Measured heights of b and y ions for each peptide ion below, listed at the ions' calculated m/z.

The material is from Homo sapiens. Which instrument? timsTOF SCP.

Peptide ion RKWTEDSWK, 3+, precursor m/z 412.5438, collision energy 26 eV
> 333.192 66 "y2"
> 420.224 79 "y3"
> 452.220 87 "b7^2"
> 535.251 55 "y4"
> 572.330 100 "b4"
> 664.294 56 "y5"
> 701.373 85 "b5"
> 765.341 70 "y6"
> 903.432 48 "b7"

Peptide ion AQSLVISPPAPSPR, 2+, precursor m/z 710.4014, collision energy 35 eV
> 287.135 27 "b3"
> 400.219 35 "b4"
> 456.257 26 "y4"
> 499.287 26 "b5"
> 612.372 31 "b6"
> 624.346 25 "y6"
> 699.404 23 "b7"
> 721.399 100 "y7"
> 808.431 39 "y8"
> 921.515 47 "y9"
> 964.546 15 "b10"
> 1020.584 36 "y10"
> 1061.599 14 "b11"
> 1220.700 6 "y12"

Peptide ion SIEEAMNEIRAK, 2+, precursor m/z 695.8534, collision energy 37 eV
> 330.166 100 "b3"
> 374.251 84 "y3"
> 459.209 68 "b4"
> 487.335 85 "y4"
> 530.246 27 "b5"
> 616.378 58 "y5"
> 730.421 62 "y6"
> 861.461 80 "y7"
> 904.372 44 "b8"
> 932.498 75 "y8"
> 1017.456 67 "b9"
> 1061.541 38 "y9"
> 1190.583 34 "y10"

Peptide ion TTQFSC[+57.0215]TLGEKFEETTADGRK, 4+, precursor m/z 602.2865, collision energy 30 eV
> 324.177 46 "y6^2"
> 331.161 31 "b3"
> 360.235 100 "y3"
> 439.222 44 "y8^2"
> 475.262 54 "y4"
> 478.230 52 "b4"
> 546.299 44 "y5"
> 577.278 47 "y10^2"
> 647.347 25 "y6"
> 734.357 47 "y13^2"
> 748.395 32 "y7"
> 790.899 16 "y14^2"
> 826.340 31 "b7"
> 841.423 43 "y15^2"
> 877.437 32 "y8"
> 921.439 39 "y16^2"
> 964.955 38 "y17^2"
> 966.438 38 "b17^2"
> 1006.480 41 "y9"
> 1038.489 12 "y18^2"

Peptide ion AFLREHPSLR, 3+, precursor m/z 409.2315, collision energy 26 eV
> 236.648 31 "y4^2"
> 288.203 26 "y2"
> 332.197 2 "b3"
> 369.698 28 "y6^2"
> 375.235 49 "y3"
> 377.703 38 "b6^2"
> 447.749 20 "y7^2"
> 472.288 100 "y4"
> 488.298 17 "b4"
> 504.291 31 "y8^2"
> 577.825 34 "y9^2"
> 609.347 34 "y5"
> 617.341 24 "b5"
> 738.389 6 "y6"
> 754.399 16 "b6"
> 851.452 10 "b7"

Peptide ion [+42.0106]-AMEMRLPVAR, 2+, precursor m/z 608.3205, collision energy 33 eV
> 246.156 74 "y2"
> 345.224 49 "y3"
> 374.138 50 "b3"
> 442.277 100 "y4"
> 505.179 53 "b4"
> 555.361 63 "y5"
> 661.280 58 "b5"
> 711.462 48 "y6"
> 774.364 61 "b6"
> 970.485 56 "b8"
> 1041.522 20 "b9"

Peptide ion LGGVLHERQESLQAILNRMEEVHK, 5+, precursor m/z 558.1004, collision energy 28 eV
> 284.172 48 "y2"
> 440.287 38 "b5"
> 512.283 24 "y4"
> 521.759 52 "y8^2"
> 560.299 49 "b10^2"
> 578.301 100 "y9^2"
> 603.815 47 "b11^2"
> 634.843 63 "y10^2"
> 660.357 53 "b12^2"
> 670.361 34 "y11^2"
> 706.388 48 "b7"
> 724.386 60 "b13^2"
> 734.390 18 "y12^2"
> 759.905 43 "b14^2"
> 816.447 48 "b15^2"
> 1320.687 26 "b23^2"

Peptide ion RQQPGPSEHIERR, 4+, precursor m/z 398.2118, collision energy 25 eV
> 285.167 17 "b2"
> 331.220 7 "y2"
> 355.706 43 "y5^2"
> 413.226 100 "b3"
> 420.228 29 "y6^2"
> 440.717 23 "b8^2"
> 460.263 11 "y3"
> 463.744 19 "y7^2"
> 509.247 18 "b9^2"
> 512.270 86 "y8^2"
> 540.781 55 "y9^2"
> 567.300 10 "b5"
> 573.347 28 "y4"
> 589.307 40 "y10^2"
> 630.310 22 "b11^2"
> 710.406 19 "y5"
> 717.366 13 "y12^2"
> 839.448 7 "y6"
> 926.480 16 "y7"

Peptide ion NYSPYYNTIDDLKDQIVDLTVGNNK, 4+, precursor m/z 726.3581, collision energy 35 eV
> 531.289 77 "y5"
> 625.262 37 "b5"
> 632.336 31 "y6"
> 860.447 20 "y8"
> 893.963 100 "y16^2"

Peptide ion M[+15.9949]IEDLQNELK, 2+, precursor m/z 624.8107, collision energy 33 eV
> 261.127 75 "b2"
> 389.239 100 "y3"
> 503.282 89 "y4"
> 631.341 24 "y5"
> 859.452 80 "y7"